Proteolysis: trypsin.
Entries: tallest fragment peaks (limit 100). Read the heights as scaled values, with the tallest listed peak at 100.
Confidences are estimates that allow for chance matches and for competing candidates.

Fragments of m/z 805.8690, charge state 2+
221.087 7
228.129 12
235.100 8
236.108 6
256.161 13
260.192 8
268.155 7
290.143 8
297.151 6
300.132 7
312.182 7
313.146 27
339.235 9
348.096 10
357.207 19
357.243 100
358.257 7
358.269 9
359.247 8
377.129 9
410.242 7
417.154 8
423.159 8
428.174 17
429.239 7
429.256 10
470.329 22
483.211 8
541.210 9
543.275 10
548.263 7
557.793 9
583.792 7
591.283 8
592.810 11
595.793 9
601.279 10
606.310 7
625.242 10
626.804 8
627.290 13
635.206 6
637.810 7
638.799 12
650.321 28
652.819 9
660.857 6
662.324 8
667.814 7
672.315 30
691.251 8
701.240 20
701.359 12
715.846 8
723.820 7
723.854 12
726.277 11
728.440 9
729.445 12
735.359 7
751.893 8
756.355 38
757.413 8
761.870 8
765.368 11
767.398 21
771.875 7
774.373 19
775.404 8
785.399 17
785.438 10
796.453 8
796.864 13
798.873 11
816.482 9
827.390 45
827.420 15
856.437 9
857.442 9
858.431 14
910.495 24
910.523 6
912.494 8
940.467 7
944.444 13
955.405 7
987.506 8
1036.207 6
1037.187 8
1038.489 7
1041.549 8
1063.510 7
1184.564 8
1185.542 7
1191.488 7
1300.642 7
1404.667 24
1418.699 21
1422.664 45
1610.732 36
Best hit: GMFSM[Oxidation]MNYYLPLK [0.80]; or GMFSMM[Oxidation]NYYLPLK [0.20]
Same sequence; the site is what is uncertain.
Observed mass: 1609.723 Da
Annotation under the best match: 260.19 is y2, 339.24 is y3-H2O, 357.24 is y3, 470.33 is y4, 701.24 is b6, 796.45 is y6, 796.86 is p-H2O 2+, 910.50 is y7, 1404.67 is y11-H2O, 1422.66 is y11, 1610.73 is p